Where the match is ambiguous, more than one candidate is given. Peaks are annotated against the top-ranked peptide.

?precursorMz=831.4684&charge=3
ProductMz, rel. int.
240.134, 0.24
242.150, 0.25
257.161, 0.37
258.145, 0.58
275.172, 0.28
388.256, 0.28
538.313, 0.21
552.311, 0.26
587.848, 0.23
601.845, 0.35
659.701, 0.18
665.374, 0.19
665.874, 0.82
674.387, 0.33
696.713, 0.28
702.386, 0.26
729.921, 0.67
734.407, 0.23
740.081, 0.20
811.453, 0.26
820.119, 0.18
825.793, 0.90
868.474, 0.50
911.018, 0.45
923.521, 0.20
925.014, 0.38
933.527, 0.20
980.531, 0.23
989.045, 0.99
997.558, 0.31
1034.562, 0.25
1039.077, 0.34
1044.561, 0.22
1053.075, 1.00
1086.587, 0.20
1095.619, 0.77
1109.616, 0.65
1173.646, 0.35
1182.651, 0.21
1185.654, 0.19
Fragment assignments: b17^2 = 1053.075 | b16^2 = 989.045 | precursor-NH3^3 = 825.793 | b11^2 = 665.874 | b12^2 = 729.921 | b18^2 = 1109.616 | b4^2 = 258.145 | b14^2 = 868.474 | b15^2 = 925.014 | y2-H2O = 257.161 | b10^2 = 601.845 | b19^2 = 1173.646 | y3 = 388.256 | y2 = 275.172 | b9^2 = 552.311 | b13^2 = 811.453 | y8 = 1034.562 | internal-IQ = 242.150 | b16-NH3^2 = 980.531 | b17-NH3^2 = 1044.561 | b8-NH3 = 923.521 | b9-NH3 = 1086.587 | b10-NH3 = 1185.654
Rank 1: AMRRLIQAYVQKYNLQQLQK
Estimated confidence: very strong
Mods: none
Elemental formula: C111H186N34O29S
Share of listed intensity explained: 68%
Bonds covered: 12 of 19
Neutral mass: 2491.383 Da
Order not shown by the fragments: A1-R4, L5-Y9

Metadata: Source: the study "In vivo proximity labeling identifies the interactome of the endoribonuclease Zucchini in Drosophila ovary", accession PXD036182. Sampled organism(s): Drosophila melanogaster. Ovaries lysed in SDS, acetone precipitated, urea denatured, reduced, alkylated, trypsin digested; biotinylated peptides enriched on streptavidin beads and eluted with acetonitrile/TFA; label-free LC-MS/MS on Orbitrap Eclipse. The sample: material: ovary; genotype: transgenic Zucchini-TurboID; treatment: bait: Zucchini-TurboID; extract: streptavidin-enriched biotinylated peptides. enzyme=trypsin. Precursors were fragmented using HCD; instrument: Orbitrap Eclipse.